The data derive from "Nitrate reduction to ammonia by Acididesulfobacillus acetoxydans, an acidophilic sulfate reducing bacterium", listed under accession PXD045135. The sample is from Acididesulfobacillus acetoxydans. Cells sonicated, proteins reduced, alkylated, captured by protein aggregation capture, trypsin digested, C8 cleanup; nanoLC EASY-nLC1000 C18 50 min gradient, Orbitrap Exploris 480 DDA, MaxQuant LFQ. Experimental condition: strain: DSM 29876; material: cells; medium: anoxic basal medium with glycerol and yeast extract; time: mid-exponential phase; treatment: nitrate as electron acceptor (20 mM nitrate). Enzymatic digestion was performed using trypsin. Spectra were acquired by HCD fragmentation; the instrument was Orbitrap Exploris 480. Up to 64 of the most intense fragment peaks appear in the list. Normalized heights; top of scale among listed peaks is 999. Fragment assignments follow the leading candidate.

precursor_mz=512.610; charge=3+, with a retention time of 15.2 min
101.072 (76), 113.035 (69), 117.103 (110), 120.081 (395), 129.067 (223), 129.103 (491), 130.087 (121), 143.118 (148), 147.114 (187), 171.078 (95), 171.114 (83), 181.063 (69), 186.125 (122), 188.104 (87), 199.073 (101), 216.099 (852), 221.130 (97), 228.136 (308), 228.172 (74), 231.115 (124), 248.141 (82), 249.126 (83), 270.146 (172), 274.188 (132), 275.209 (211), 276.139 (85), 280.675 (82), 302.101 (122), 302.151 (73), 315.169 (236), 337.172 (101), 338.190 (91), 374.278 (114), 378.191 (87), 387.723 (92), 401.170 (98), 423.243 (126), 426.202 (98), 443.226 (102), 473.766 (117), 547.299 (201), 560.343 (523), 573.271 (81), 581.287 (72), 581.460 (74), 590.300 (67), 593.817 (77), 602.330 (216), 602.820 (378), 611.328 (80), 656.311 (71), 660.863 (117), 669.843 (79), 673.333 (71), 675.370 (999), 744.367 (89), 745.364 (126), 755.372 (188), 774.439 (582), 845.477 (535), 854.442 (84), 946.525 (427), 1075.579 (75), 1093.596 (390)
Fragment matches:
- 147.11: y(1) +K
- 275.21: y(2) +K
- 374.28: y(3) +V
- 560.34: y(5) +GE
- 280.68: y(5)^2+
- 675.37: y(6) +D
- 338.19: y(6)^2+
- 774.44: y(7) +V
- 387.72: y(7)^2+
- 845.48: y(8) +A
- 423.24: y(8)^2+
- 946.53: y(9) +T
- 473.77: y(9)^2+
- 1093.60: y(10) +F
- 547.30: y(10)^2+
- 611.33: y(11)^2+ +Q
- 660.86: y(12)^2+ +V
- 216.10: b(2) +TN
- 315.17: b(3) +V
- 443.23: b(4) +Q
- 590.30: b(5) +F
- 129.10: y(1)-H2O
- 130.09: y(1)-NH3
- 1075.58: y(10)-H2O
- 602.33: y(11)-H2O^2+
- 602.82: y(11)-NH3^2+
- 199.07: b(2)-NH3
- 426.20: b(4)-NH3
- 573.27: b(5)-NH3
- 673.33: b(6)-H2O
- 744.37: b(7)-H2O
- 188.10: a(2)
- 143.12: AV-CO internal
- 171.11: AV internal
- 221.13: FT-CO internal
- 228.14: VQ internal
- 228.17: VK internal
- 231.12: FT-H2O internal
- 249.13: FT internal
- 302.10: DGE internal
- 401.17: VDGE internal
- 101.07: Q immonium
- 120.08: F immonium
Proposed sequence: TNVQFTAVDGEVKK (0.99)
Modifications: none; Chemical formula: C67H110N18O23; Matched intensity: 81%; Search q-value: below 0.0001